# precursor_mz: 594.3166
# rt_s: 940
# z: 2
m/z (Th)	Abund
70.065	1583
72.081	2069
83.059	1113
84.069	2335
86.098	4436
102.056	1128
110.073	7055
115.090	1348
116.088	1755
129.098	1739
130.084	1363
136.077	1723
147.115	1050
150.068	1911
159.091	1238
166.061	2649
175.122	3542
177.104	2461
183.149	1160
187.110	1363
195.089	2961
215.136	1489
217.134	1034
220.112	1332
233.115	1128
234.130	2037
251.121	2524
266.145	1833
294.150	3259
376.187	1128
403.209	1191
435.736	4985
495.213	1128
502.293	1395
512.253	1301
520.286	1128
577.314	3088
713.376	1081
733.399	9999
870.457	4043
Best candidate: GFLHGVGMITR
Reliability: 99%
Bonds covered: 6 of 10; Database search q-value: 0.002; Protein's organism: Apis mellifera; Order not fixed by the main ion series: G1-L3, M8-T10
Fragment ions: imm. V at 72.08, imm. L/I at 86.10, imm. H at 110.07, y1 at 175.12, a2 at 177.10, internal-HG at 195.09, internal-IT at 215.14, internal-HGV at 294.15, y8^2 at 435.74, y4-H2O at 502.29, b5 at 512.25, y4 at 520.29, y5 at 577.31, y7 at 733.40, y8 at 870.46

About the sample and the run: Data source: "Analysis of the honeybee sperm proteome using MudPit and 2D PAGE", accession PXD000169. Origin (species): Apis mellifera. Experimental condition: material: sperm; time: adult male, 2-3 weeks after emergence; method: MudPIT, strong cation exchange then C18, Agilent QTOF. The protease here was trypsin.